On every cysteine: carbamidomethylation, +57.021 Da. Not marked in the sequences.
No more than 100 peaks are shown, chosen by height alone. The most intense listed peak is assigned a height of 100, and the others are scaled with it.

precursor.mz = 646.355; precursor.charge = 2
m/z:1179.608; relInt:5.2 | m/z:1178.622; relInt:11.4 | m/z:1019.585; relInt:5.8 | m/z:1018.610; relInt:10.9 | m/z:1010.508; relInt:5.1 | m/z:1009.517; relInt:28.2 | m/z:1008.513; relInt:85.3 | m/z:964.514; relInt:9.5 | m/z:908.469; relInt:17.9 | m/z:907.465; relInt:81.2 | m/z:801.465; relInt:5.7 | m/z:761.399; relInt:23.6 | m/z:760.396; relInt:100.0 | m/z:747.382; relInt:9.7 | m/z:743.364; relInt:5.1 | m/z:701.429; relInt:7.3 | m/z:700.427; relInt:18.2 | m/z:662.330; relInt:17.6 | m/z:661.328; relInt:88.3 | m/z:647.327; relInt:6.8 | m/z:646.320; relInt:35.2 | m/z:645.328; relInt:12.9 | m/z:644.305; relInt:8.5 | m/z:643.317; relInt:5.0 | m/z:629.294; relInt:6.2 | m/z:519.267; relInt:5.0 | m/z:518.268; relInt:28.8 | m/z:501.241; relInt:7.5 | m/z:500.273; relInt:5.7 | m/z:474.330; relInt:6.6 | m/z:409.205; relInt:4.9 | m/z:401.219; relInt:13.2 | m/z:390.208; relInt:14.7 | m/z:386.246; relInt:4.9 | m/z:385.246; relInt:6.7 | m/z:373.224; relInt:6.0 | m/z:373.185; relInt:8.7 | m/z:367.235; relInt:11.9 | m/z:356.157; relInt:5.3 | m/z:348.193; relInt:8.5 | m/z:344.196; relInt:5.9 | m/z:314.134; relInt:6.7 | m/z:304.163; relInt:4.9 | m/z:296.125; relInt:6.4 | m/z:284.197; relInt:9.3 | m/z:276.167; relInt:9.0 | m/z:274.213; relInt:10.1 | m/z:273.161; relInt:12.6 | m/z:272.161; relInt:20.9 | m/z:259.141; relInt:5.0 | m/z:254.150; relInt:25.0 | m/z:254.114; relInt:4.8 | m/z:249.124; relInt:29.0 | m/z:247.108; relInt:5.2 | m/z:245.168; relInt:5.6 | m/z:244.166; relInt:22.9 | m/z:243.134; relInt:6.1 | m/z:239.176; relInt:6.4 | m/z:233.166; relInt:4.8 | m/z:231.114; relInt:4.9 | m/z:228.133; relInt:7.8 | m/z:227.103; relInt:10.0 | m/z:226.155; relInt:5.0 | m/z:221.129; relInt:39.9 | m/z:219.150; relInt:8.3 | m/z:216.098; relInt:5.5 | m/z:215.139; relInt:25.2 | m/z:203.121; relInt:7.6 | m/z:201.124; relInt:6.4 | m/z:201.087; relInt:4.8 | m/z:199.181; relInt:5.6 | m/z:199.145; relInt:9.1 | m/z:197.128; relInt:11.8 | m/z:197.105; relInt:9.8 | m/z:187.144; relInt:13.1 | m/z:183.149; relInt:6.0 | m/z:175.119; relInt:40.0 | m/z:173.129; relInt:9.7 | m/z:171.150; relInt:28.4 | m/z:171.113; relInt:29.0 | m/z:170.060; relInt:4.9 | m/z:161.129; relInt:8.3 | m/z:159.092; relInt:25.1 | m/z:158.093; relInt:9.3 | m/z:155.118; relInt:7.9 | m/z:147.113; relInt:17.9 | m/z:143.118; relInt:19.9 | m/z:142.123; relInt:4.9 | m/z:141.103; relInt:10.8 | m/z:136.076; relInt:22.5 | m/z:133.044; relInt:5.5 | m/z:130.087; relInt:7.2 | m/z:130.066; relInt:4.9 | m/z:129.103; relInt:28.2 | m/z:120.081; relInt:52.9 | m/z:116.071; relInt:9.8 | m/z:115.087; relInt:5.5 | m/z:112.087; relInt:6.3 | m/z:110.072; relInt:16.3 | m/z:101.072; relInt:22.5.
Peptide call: LGITFVE(me)QNTR
Confidence: highly likely
Calculated mass: 1290.6932 Da | Organism: Neurospora crassa | Neutral mass: 1290.695 Da | Stretches of unproven order: none
Fragment ions: 760.396 = y6; 661.328 = y5; 1008.513 = y8; 907.465 = y7; 120.081 = immonium F; 175.119 = y1; 221.129 = internal TF-CO; 249.124 = internal TF; 171.113 = b2; 518.268 = y4; 1009.517 = y8 13C; 215.139 = internal IT; 254.150 = internal GIT-H2O; 761.399 = y6 13C; 101.072 = immonium Q; 272.161 = internal GIT; 143.118 = a2; 908.469 = y7 13C; 662.330 = y5 13C; 390.208 = y3; 187.144 = internal IT-CO; 367.235 = b4-H2O; 197.128 = internal IT-H2O; 1178.622 = y10; 284.197 = b3; 158.093 = y1-NH3; 276.167 = y2; 373.185 = y3-NH3; 348.193 = internal TFV; 644.305 = y5-NH3; 501.241 = y4-NH3; 385.246 = b4; 112.087 = immonium R-NH3; 243.134 = internal VE(me); 216.098 = internal NT; 743.364 = y6-NH3; 643.317 = y5-H2O; 259.141 = y2-NH3; 519.267 = y4 13C; 231.114 = internal TF-H2O

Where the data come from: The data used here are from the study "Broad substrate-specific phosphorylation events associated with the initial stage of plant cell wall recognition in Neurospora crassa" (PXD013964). Biological source: Neurospora crassa. Experimental condition: strain: FGSC 2489; genotype: wild type; medium: Vogel's salts, pre-grown on 2% sucrose; treatment: cellobiose; dose: 0.5%; time: 2 minute. Protein digestion was performed with trypsin. Instrument: Q Exactive.